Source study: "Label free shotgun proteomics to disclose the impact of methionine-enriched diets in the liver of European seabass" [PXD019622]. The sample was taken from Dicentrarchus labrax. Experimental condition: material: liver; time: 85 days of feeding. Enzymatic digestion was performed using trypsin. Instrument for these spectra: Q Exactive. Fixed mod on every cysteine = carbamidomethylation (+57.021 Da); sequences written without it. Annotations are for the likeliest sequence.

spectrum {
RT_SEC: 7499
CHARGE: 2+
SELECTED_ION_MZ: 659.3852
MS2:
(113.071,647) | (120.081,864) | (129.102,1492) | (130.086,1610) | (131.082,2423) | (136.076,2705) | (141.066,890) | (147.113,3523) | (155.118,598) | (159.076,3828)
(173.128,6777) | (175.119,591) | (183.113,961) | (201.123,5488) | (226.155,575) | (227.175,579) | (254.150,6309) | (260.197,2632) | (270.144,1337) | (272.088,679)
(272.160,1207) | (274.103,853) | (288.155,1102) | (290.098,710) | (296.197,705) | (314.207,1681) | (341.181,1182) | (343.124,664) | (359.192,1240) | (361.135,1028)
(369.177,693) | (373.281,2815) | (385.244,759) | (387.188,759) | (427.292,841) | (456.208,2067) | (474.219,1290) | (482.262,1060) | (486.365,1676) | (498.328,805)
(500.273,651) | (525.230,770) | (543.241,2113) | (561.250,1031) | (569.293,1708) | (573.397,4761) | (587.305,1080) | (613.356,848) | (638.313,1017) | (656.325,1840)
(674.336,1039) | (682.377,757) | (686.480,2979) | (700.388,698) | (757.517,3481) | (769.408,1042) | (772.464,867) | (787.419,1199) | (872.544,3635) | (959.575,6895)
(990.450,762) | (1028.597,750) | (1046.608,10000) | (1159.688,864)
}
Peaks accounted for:
m/z 147.113: y1 +K
m/z 260.197: y2 +I
m/z 373.281: y3 +L
m/z 486.365: y4 +L
m/z 573.397: y5 +S
m/z 686.480: y6 +L
m/z 757.517: y7 +A
m/z 872.544: y8 +D
m/z 959.575: y9 +S
m/z 1046.608: y10 +S
m/z 1159.688: y11 +L
m/z 159.076: b2 +AS
m/z 272.160: b3 +L
m/z 359.192: b4 +S
m/z 561.250: b6 +SD
m/z 129.102: y1-H2O
m/z 130.086: y1-NH3
m/z 1028.597: y10-H2O
m/z 141.066: b2-H2O
m/z 254.150: b3-H2O
m/z 341.181: b4-H2O
m/z 543.241: b6-H2O
m/z 131.082: a2
m/z 173.128: SL-CO internal
m/z 183.113: SL-H2O internal
m/z 201.123: SL internal
m/z 227.175: LL internal
m/z 270.144: SLS-H2O internal
m/z 272.088: SSD-H2O internal
m/z 274.103: SDA internal
m/z 288.155: SLS internal
m/z 290.098: SSD internal
m/z 296.197: LSL-H2O internal
m/z 314.207: LSL internal
m/z 361.135: SSDA internal
m/z 385.244: ALSL internal
m/z 387.188: SDAL internal
m/z 427.292: LSLL internal
Call: ASLSSDALSLLIK
Assignment confidence: near certain
Mods: none | Monoisotopic mass: 1316.7551 Da | Mass error: +0.5 ppm | Explained intensity: 77% | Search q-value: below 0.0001 | Source protein: Lon protease homolog, mitochondrial (LONP1, A0A8P4G4S7) | Location: 743-755 | Residues the ladder does not order: A1-S2